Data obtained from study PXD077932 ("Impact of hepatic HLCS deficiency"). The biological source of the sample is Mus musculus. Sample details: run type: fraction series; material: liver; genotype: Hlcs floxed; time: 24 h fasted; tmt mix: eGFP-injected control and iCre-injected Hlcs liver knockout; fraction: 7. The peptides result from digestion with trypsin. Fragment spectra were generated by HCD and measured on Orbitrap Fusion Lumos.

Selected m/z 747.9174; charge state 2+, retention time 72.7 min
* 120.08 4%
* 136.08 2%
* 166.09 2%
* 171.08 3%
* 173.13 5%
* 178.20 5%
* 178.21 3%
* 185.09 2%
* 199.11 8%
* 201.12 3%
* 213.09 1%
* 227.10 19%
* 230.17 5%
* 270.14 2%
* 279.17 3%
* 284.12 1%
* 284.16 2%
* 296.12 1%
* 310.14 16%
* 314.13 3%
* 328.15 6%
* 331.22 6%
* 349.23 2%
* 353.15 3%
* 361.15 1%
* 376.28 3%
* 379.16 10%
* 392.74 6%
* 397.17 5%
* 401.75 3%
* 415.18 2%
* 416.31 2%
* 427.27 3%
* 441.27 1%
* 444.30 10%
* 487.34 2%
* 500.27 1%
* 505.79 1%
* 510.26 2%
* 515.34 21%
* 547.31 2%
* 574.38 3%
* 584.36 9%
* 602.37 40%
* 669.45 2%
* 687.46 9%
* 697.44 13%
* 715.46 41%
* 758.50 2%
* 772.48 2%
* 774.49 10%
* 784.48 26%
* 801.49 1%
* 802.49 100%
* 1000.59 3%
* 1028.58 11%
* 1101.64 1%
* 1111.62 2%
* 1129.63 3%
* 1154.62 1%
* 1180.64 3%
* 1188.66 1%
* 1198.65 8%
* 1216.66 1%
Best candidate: (tmt)-TLASLSPETSLF
Probability correct: 0.99
Could also be: none found
Modified residues: a TMT 6/10/11-plex tag on the N-terminus | Monoisotopic mass: 1493.8180 Da | Error: +1.5 ppm | Share of listed intensity explained: 84% | Termini: one end was not made by the enzyme | Order not shown by the fragments: P7-E8
Peak labels: 802.49 (b6), 715.46 (b5), 602.37 (b4), 784.48 (b6-H2O), 515.34 (b3), 227.10 (internal PE), 310.14 (internal PET-H2O), 697.44 (b5-H2O), 1028.58 (b8), 774.49 (a6), 444.30 (b2), 584.36 (b4-H2O), 687.46 (a5), 199.11 (internal PE-CO), 1198.65 (b10-H2O), 331.22 (b1), 328.15 (internal PET), 173.13 (internal SL-CO), 230.17 (whole tag), 120.08 (Imm-F), 279.17 (y2), 1000.59 (a8), 574.38 (a4), 1129.63 (b9), 201.12 (internal SL), 314.13 (internal SPE), 185.09 (internal SP), 166.09 (y1), 416.31 (a2), 487.34 (a3), 415.18 (internal SPET), 1111.62 (b9-H2O), 1216.66 (b10), 296.12 (internal SPE-H2O), 1101.64 (a9), 1188.66 (a10)